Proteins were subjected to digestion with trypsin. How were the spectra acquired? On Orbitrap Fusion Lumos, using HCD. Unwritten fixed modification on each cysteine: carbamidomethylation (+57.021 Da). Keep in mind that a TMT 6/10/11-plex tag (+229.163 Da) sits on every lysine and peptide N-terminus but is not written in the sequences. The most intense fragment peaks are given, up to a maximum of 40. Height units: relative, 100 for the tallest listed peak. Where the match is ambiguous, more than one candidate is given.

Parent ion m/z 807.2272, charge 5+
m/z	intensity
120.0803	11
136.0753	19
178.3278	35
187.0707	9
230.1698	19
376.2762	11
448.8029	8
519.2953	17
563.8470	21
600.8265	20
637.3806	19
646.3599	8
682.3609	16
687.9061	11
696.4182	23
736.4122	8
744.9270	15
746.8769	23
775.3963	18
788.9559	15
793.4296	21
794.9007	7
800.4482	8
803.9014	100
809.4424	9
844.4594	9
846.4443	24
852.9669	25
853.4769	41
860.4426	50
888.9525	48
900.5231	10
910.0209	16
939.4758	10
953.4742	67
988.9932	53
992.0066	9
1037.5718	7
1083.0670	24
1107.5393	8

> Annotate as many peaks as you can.
376.28: y1 | 448.80: y3++ | 563.85: y5++ | 637.38: y6++ | 687.91: y7++ | 744.93: y8++ | 809.44: y9++ | 852.97: y10++ | 992.01: y12++ | 1107.54: y14++ | 646.36: b4 | 793.43: b5 | 696.42: b8++ | 788.96: b10++ | 853.48: b11++ | 910.02: b12++ | 1083.07: b15++ | 736.41: y8-NH3++ | 800.45: y9-H2O++ | 120.08: imm(F) | 136.08: imm(Y) | 230.17: intact tag

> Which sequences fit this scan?
ELSSFIQKGQELCADYSENTFTEYKK (confidence 0.99)

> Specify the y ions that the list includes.
y1, y3, y5, y6, y7, y8, y9, y10, y12 and y14.